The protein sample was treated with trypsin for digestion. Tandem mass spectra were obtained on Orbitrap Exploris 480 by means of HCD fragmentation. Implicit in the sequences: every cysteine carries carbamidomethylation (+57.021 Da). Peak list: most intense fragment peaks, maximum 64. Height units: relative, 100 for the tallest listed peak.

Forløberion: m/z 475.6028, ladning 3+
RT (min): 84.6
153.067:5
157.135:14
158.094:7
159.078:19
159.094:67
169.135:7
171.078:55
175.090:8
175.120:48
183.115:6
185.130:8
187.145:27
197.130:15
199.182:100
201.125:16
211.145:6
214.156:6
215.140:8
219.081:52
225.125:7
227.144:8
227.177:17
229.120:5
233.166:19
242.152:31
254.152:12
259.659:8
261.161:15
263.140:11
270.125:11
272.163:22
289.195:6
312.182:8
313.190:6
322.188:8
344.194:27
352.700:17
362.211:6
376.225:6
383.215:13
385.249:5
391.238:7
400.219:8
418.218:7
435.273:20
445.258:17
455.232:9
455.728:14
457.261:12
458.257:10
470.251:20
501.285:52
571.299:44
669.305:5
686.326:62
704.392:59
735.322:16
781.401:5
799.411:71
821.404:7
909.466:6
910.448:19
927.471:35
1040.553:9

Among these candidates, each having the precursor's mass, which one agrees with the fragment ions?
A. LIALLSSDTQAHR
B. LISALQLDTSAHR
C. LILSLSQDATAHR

Which one? B, LISALQLDTSAHR. Count the b and y ions that match: 4 for A, 11 for B and 4 for C.

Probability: 0.99
Matched peaks:
* 175.120 = y1
* 312.182 = y2
* 383.215 = y3
* 470.251 = y4
* 571.299 = y5
* 686.326 = y6
* 799.411 = y7
* 927.471 = y8
* 1040.553 = y9
* 227.177 = b2
* 385.249 = b4
* 158.094 = y1-NH3
* 669.305 = y6-NH3
* 781.401 = y7-H2O
* 909.466 = y8-H2O
* 910.448 = y8-NH3
* 455.232 = y8-H2O²⁺
* 455.728 = y8-NH3²⁺
* 199.182 = a2
* 254.152 = int(ISA-H2O)
* 272.163 = int(ISA)
* 313.190 = int(ALQ)
* 400.219 = int(SALQ)